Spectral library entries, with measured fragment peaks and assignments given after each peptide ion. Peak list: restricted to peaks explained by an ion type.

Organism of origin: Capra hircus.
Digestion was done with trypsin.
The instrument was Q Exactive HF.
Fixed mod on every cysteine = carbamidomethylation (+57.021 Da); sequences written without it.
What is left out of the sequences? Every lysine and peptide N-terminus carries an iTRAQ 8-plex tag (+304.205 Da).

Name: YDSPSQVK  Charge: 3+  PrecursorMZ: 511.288
101.071 371 Q immonium
136.076 201 Y immonium
295.139 101 int PSQ-H2O
305.209 307 tag ion
313.151 67 int PSQ
440.277 141 a(1)+
451.314 948 y(1)+
468.272 390 b(1)+
550.384 342 y(2)+
583.299 999 b(2)+
642.340 151 a(3)+
652.322 329 b(3)-H2O+
661.418 72 y(3)-NH3+
670.333 657 b(3)+
678.437 55 y(3)+
748.441 62 y(4)-NH3+
765.474 96 y(4)+
836.397 57 b(5)-H2O+
Probability: 0.99

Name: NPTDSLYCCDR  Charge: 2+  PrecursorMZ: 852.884
112.087 76 R-NH3 immonium
133.043 65 C(cam) immonium
136.076 132 Y immonium
158.093 66 y(1)-NH3+
175.119 615 y(1)+
290.146 43 y(2)+
314.136 63 int PTD
321.069 65 int CC
324.104 59 int YC
364.186 34 int SLY
391.257 173 a(1)+
401.168 82 int PTDS
419.252 999 b(1)+
433.148 100 y(3)-NH3+
436.097 65 int CCD
450.175 104 y(3)+
593.178 159 y(4)-NH3+
610.202 113 y(4)+
732.380 74 b(4)+
756.257 81 y(5)-NH3+
773.271 177 y(5)+
819.406 46 b(5)+
886.356 83 y(6)+
955.385 41 y(7)-H2O+
973.389 845 y(7)+
1088.417 153 y(8)+
1171.461 36 y(9)-H2O+
1189.466 84 y(9)+
1268.507 62 y(10)-H2O+
1269.487 48 y(10)-NH3+
1286.518 691 y(10)+
Probability: 0.99

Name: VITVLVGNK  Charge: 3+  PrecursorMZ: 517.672
129.103 60 int VG-CO
157.097 51 int VG
173.129 59 int TV-CO
185.165 195 int VL-CO
201.124 44 int TV
213.159 56 int VL
305.209 342 tag ion
376.282 121 a(1)+
404.276 999 b(1)+
451.313 321 y(1)+
565.359 159 y(2)+
574.381 154 y(8)++
600.398 946 b(3)-H2O+
605.352 67 y(3)-NH3+
618.407 653 b(3)+
622.380 539 y(3)+
689.486 99 a(4)+
699.465 279 b(4)-H2O+
717.476 419 b(4)+
721.441 123 y(4)+
830.564 104 b(5)+
834.543 42 y(5)+
Probability: 0.99

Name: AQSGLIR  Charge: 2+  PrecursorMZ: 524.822
101.072 140 Q immonium
112.087 163 R-NH3 immonium
158.093 128 y(1)-NH3+
175.119 999 y(1)+
258.146 171 int SGL
271.175 164 y(2)-NH3+
288.203 69 y(2)+
376.244 450 b(1)+
458.310 172 y(4)+
504.303 157 b(2)+
545.338 210 y(5)+
630.350 87 b(4)-H2O+
648.357 462 b(4)+
673.401 291 y(6)+
733.449 130 a(5)+
761.441 225 b(5)+
Probability: 0.95